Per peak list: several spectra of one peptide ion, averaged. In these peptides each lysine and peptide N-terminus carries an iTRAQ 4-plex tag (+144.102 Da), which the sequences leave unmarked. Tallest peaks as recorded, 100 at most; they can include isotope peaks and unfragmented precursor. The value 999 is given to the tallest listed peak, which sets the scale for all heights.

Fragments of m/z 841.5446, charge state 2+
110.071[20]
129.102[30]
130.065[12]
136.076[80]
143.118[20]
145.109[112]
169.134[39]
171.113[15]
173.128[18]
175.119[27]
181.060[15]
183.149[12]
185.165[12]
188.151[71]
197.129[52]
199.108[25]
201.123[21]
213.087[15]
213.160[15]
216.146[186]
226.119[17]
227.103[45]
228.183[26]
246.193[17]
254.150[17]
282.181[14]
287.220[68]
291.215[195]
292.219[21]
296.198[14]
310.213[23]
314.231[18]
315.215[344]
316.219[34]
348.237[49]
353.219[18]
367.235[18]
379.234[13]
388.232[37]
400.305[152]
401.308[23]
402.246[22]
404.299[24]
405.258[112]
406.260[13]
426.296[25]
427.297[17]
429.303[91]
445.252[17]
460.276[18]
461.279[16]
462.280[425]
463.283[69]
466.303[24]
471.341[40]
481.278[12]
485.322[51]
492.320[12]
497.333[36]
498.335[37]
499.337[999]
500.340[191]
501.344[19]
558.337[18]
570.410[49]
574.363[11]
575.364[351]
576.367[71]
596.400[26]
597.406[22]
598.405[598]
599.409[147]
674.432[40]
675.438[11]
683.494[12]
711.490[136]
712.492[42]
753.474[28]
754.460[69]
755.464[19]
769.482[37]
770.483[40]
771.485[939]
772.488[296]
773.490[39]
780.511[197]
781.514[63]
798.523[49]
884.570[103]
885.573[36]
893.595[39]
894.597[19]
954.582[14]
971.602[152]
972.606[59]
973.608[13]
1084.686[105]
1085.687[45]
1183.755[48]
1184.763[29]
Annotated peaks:
291.215	y1 +K
405.258	y2 +N
462.280	y3 +G
575.364	y4 +I
674.432	y5 +V
771.485	y6 +P
884.570	y7 +I
971.602	y8 +S
1084.686	y9 +L
1183.755	y10 +V
216.146	b1 +A
315.215	b2 +V
499.337	b4 +LA
598.405	b5 +V
711.490	b6 +L
798.523	b7 +S
388.232	y2-NH3
445.252	y3-NH3
558.337	y4-NH3
754.460	y6-NH3
954.582	y8-NH3
780.511	b7-H2O
893.595	b8-H2O
188.151	a1
287.220	a2
400.305	a3
471.341	a4
570.410	a5
683.494	a6
143.118	int. AV-CO
169.134	int. PV-CO
171.113	int. AV
173.128	int. LS-CO
185.165	int. VL-CO
197.129	int. PV
201.123	int. LS
213.160	int. VL
310.213	int. IPV
367.235	int. PVIG
481.278	int. PVIGN
145.109	cleaved tag
292.219	y1 M+1
316.219	b2 M+1
401.308	a3 M+1
406.260	y2 M+1
463.283	y3 M+1
500.340	b4 M+1
501.344	b4 M+2
576.367	y4 M+1
599.409	b5 M+1
675.438	y5 M+1
712.492	b6 M+1
755.464	y6-NH3 M+1
772.488	y6 M+1
773.490	y6 M+2
781.514	b7-H2O M+1
885.573	y7 M+1
894.597	b8-H2O M+1
972.606	y8 M+1
973.608	y8 M+2
1085.687	y9 M+1
1184.763	y10 M+1
Best match: AVLAVLSIPVIGNK (high, 99%)
Monoisotopic mass: 1681.0746 Da | Bond coverage: 12 of 13 | Residues the ladder does not order: L3-A4

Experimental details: Derived from Plasmodium falciparum. Fragmentation method: HCD.